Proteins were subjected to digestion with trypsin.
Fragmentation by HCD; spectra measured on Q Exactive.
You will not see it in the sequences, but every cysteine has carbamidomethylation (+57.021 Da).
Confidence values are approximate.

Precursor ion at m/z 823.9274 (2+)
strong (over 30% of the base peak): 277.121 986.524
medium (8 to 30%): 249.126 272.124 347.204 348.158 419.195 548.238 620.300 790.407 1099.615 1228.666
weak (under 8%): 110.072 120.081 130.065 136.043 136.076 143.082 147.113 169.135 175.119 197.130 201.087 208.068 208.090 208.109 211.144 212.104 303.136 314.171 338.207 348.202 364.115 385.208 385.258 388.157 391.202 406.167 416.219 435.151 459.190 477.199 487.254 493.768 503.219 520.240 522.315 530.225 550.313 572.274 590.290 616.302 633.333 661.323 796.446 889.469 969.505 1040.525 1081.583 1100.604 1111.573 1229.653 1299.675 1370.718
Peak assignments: 175.119 y_1 +R | 347.204 y_3 +AT | 620.300 y_6 +GTD | 790.407 y_8 +GL | 889.469 y_9 +V | 986.524 y_10 +P | 493.768 y_10^2 | 1099.615 y_11 +L | 550.313 y_11^2 | 1228.666 y_12 +E | 1299.675 y_13 +A | 1370.718 y_14 +A | 277.121 b_2 +M[+31.9898]L | 348.158 b_3 +A | 419.195 b_4 +A | 548.238 b_5 +E | 661.323 b_6 +L | 969.505 y_10-NH3 | 530.225 b_5-H2O | 136.043 a_1 | 249.126 a_2 | 391.202 a_4 | 520.240 a_5 | 143.082 int(AA) | 169.135 int(PV-CO) | 197.130 int(PV) | 201.087 int(AE) | 211.144 int(LP) | 272.124 int(AAE) | 314.171 int(AEL) | 385.208 int(LAAE)
Best match: M[+31.9898]LAAELPVGLGTDATR, very likely
PTMs: dioxidation on M1
Calculated mass: 1645.8345 Da
Precursor mass error: +3.5 ppm
Bond coverage: 10 of 15
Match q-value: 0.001
Observed mass: 1645.840 Da
Order not shown by the fragments: M1-L2, G9-L10, G11-D13, A14-T15